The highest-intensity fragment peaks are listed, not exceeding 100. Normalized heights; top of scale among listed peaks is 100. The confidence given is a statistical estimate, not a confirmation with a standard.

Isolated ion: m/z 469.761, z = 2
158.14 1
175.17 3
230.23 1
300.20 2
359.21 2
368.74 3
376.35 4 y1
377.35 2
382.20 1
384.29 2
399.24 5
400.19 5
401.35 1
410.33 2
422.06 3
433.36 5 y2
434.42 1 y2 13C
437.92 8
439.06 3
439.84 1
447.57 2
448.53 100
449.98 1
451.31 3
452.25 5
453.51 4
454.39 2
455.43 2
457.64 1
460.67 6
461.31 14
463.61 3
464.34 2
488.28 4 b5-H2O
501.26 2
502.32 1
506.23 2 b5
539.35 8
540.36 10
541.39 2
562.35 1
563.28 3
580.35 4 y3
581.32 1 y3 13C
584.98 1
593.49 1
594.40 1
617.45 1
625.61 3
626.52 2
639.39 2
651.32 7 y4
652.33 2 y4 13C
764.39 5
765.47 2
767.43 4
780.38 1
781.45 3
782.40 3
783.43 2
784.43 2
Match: SAEAFGK[TMT6plex]
Posterior probability: 0.80
Lower-ranked matches: something else (confidence 0.20)

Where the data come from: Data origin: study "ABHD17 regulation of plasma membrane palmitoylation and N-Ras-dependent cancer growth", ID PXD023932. The sample was sourced from Homo sapiens. Digested with trypsin. Fragmented by CID. Fragment masses are of low resolution, good to about 0.5 m/z.